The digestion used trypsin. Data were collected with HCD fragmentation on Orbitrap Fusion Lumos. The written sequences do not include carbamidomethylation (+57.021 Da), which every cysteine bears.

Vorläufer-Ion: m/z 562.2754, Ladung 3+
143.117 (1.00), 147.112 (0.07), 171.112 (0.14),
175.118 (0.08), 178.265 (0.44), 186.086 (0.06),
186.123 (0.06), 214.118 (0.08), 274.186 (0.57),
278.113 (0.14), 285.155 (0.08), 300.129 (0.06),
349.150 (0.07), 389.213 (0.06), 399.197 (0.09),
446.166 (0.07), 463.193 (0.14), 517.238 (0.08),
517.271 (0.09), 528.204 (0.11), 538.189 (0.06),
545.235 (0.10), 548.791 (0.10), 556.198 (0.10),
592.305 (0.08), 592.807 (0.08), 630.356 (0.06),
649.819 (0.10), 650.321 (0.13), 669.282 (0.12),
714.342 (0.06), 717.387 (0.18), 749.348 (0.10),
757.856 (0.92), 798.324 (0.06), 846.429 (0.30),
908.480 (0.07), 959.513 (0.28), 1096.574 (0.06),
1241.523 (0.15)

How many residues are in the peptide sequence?
Residue count: 15.

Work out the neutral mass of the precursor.
Take the m/z, subtract 1.00728, multiply what remains by 3, and you get 1683.804 Da.

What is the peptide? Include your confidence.
GISEDSHLESLQDVR (0.99)

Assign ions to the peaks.
a2 at 143.117; b2 at 171.112; y1 at 175.118; y2 at 274.186; y3 at 389.213; y4 at 517.271; y9^2 at 548.791; y10^2 at 592.305; y10^2 13C at 592.807; y5 at 630.356; y11^2 at 649.819; y11^2 13C at 650.321; y12^2 at 714.342; y6 at 717.387; y13-NH3^2 at 749.348; y13^2 at 757.856; y7 at 846.429; y8 at 959.513; y9 at 1096.574

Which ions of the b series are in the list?
b2.